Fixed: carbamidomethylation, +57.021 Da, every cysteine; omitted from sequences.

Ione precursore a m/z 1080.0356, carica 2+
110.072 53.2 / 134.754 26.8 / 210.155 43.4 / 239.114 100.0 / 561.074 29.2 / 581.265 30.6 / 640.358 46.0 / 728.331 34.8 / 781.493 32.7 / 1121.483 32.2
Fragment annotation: 210.155 = y2 | 640.358 = y6 | 239.114 = b2 | 581.265 = b5 | 728.331 = b6 | 1121.483 = b9 | 110.072 = H immonium
Best match: HTDVQFYTEVGEITTDLGK[Label:13C(6)]
Conf.: 90%
Not ruled out: none close
PTMs: a heavy SILAC label on K19; Molecular formula: C89[13C]6H145N23O34; Precursor error: +1.9 ppm; Matched intensity: 79%; Measured neutral mass: 2158.057 Da; Order not fixed by the main ion series: H1-T2, D3-Q5, Y7-E9, V10-I13, T14-L17, G18-K19

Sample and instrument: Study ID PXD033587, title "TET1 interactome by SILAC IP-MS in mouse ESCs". The sample was sourced from Mus musculus. Proteins were proteolysed with trypsin. Acquisition details: instrument LTQ Orbitrap Velos, fragmentation HCD.